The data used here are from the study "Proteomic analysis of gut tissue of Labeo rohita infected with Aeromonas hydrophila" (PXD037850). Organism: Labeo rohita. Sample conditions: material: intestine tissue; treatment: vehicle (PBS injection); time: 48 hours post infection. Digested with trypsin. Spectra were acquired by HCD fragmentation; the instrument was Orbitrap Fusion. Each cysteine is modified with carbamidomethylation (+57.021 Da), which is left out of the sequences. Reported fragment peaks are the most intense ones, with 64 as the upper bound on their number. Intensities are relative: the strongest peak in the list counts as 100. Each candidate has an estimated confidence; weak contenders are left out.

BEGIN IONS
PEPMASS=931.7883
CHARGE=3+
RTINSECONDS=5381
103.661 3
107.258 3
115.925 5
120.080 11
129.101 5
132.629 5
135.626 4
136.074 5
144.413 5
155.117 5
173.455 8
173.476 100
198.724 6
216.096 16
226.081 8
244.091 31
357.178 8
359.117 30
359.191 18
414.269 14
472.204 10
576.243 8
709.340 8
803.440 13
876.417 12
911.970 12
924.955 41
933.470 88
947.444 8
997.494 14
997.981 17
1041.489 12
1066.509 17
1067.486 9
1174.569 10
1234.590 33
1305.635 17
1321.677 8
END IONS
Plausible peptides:
#1 NEDIQLSPFMAEIAPAPGKDFYPDK, 0.90
Modifications: none; Molecular formula: C127H189N29O40S; Precursor mass error: +2.3 ppm; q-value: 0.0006
Peak identities: 120.080 -> imm F, 129.101 -> y1-H2O, 136.074 -> imm Y, 216.096 -> a2, 226.081 -> b2-H2O, 244.091 -> b2, 359.117 -> b3, 359.191 -> y3, 472.204 -> b4, 576.243 -> int PFMAE, 997.494 -> y18(2+), 1066.509 -> y9, 1234.590 -> y11, 1305.635 -> y12